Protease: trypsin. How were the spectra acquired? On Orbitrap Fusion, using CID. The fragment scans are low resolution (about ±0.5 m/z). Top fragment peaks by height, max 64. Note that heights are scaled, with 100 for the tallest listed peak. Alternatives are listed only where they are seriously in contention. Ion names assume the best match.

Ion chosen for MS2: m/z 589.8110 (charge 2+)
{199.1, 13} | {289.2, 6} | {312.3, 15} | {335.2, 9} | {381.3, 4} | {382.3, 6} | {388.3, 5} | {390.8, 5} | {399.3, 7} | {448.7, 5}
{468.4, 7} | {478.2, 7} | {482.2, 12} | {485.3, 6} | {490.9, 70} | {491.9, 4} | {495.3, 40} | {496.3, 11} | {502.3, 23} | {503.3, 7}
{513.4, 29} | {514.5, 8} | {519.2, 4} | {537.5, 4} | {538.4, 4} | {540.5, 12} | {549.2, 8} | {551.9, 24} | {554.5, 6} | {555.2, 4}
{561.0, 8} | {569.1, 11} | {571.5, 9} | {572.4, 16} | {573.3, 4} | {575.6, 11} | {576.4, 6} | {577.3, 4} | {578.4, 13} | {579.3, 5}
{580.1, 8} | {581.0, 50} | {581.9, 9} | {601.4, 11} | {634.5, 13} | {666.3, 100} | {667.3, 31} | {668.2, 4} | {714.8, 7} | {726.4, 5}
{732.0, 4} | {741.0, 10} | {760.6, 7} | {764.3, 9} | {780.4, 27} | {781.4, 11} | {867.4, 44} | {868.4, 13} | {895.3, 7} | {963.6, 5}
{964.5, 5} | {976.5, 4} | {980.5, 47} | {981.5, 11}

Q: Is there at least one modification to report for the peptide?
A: Reportable modification: yes; carbamidomethylation on C9.

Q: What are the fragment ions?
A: 335.2 is y2, 482.2 is y3, 666.3 is y5, 780.4 is y6, 390.8 is y6^2+, 867.4 is y7, 980.5 is y8, 490.9 is y8^2+, 540.5 is y9^2+, 199.1 is b2, 312.3 is b3, 399.3 is b4, 513.4 is b5, 381.3 is b4-H2O, 495.3 is b5-H2O, 485.3 is a5, 976.5 is a9, 581.0 is parent-H2O^2+, 514.5 is b5 isotope, 667.3 is y5 isotope, 781.4 is y6 isotope, 868.4 is y7 isotope, 981.5 is y8 isotope

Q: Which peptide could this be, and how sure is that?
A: VVLSNPSFC(+57.02)R (0.99)

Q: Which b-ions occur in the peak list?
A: b2, b3, b4 and b5.

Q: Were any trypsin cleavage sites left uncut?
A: No, none.

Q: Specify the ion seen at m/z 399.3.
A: At m/z 399.3: b4, corresponding to the first 4 residues (VVLS), charge 1+.

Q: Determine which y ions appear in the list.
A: y2, y3, y5, y6, y7, y8 and y9.